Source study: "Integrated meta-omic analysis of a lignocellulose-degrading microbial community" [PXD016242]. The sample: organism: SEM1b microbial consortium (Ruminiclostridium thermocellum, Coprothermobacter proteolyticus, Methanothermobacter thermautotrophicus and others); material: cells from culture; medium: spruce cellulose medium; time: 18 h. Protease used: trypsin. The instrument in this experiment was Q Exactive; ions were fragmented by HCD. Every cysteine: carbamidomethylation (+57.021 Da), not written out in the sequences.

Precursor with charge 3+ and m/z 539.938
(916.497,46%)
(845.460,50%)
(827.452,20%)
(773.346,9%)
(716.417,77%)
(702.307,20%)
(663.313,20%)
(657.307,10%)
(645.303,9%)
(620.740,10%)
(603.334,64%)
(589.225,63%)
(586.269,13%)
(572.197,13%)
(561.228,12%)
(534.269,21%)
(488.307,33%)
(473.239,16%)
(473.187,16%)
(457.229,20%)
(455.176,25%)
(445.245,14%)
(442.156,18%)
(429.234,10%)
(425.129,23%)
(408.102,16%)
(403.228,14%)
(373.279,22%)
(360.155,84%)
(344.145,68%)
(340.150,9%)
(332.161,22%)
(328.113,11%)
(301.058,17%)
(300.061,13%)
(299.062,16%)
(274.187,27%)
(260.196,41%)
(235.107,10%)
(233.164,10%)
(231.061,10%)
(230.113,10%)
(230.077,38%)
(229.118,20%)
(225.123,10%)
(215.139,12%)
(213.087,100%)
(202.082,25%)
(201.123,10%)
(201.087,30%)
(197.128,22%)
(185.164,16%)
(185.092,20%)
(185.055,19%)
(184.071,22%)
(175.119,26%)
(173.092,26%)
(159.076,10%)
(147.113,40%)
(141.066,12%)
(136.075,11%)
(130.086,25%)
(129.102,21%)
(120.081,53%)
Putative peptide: NDPDFLAELDDLLK
Reliability: very strong, 99%
Modified residues: none
Theoretical neutral mass: 1616.7934 Da
Share of listed intensity explained: 72%
From protein: Tryptophan synthase beta chain (trpB, A3DFB4)
Species: Acetivibrio thermocellus
Measured neutral mass: 1616.792 Da
Stretches of unproven order: N1-D2, P3-D4
Annotated peaks: immonium F at 120.081; y(1)-H2O at 129.102; y(1)-NH3 at 130.086; y(1) at 147.113; int AE-CO at 173.092; int DP-CO at 185.092; int AE at 201.087; int LD-CO at 201.123; a(2) at 202.082; int DP at 213.087; int LD at 229.118; b(2) at 230.077; int DD at 231.061; y(2) at 260.196; int DPD at 328.113; int LDD at 344.145; int PDF at 360.155; y(3) at 373.279; b(4)-NH3 at 425.129; b(4) at 442.156; int LDDL at 457.229; int ELDD at 473.187; int PDFL at 473.239; y(4) at 488.307; a(5) at 561.228; b(5)-NH3 at 572.197; b(5) at 589.225; y(5) at 603.334; b(6) at 702.307; y(6) at 716.417; b(7) at 773.346; y(7)-H2O at 827.452; y(7) at 845.460; y(8) at 916.497